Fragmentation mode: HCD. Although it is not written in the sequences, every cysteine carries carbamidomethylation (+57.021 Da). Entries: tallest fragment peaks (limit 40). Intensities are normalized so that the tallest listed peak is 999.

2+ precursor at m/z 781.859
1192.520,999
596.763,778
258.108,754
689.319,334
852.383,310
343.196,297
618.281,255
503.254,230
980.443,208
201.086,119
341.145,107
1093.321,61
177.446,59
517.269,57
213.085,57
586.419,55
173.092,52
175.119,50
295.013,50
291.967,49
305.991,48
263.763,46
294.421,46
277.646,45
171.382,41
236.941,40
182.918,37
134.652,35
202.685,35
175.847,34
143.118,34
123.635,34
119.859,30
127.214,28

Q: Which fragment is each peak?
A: 175.119 -> y1 +R, 503.254 -> y5, 618.281 -> y6 +D, 689.319 -> y7 +A, 852.383 -> y8 +Y, 980.443 -> y9 +Q, 1192.520 -> y11 +PD, 596.763 -> y11(2+), 201.086 -> b2 +AE, 258.108 -> b3 +G, 173.092 -> a2, 213.085 -> int PD, 341.145 -> int PDQ

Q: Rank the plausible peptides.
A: AEGLPDQYADGEAAR
Conf.: confident, 99%